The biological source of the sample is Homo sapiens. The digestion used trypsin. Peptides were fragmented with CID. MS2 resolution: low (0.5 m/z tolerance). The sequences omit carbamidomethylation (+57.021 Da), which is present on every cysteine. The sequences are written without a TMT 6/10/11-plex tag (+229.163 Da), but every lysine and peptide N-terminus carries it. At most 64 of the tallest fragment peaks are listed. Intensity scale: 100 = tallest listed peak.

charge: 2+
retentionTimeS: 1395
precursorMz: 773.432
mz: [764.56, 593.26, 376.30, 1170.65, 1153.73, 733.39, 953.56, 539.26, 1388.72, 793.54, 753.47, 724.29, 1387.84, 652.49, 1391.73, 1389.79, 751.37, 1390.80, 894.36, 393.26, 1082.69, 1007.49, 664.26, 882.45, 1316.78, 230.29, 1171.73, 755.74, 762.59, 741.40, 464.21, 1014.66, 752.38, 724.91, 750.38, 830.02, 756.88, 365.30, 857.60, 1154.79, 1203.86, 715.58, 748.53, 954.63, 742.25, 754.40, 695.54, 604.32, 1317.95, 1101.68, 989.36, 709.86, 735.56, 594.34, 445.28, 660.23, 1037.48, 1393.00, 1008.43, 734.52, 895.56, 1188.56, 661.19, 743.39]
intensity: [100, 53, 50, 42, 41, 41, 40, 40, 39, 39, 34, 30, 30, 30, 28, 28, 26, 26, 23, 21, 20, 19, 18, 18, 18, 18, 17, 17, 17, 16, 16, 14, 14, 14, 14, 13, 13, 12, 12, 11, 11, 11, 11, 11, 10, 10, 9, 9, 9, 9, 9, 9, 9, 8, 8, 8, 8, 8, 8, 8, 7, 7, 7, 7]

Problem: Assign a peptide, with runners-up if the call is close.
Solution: YAEAETLYK - very high

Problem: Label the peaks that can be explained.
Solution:
* 764.56 = p-H2O^2
* 593.26 = b3
* 376.30 = y1
* 1170.65 = b8
* 1153.73 = y8
* 953.56 = y6
* 539.26 = y2
* 793.54 = b5
* 753.47 = y4
* 652.49 = y3
* 894.36 = b6
* 393.26 = b1
* 1082.69 = y7
* 1007.49 = b7
* 664.26 = b4
* 882.45 = y5
* 1171.73 = b8 iso1
* 464.21 = b2
* 365.30 = a1
* 1154.79 = y8 iso1
* 954.63 = y6 iso1
* 754.40 = y4 iso1
* 735.56 = y4-H2O
* 594.34 = b3 iso1
* 1008.43 = b7 iso1
* 895.56 = b6 iso1

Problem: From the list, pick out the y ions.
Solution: y1, y2, y3, y4, y5, y6, y7 and y8.

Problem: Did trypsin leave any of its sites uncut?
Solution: Missed sites: 0.

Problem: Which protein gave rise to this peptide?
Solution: Kinesin light chain 4 (KLC4, Q9NSK0), residues 395 to 403.

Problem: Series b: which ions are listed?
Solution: b1, b2, b3, b4, b5, b6, b7 and b8.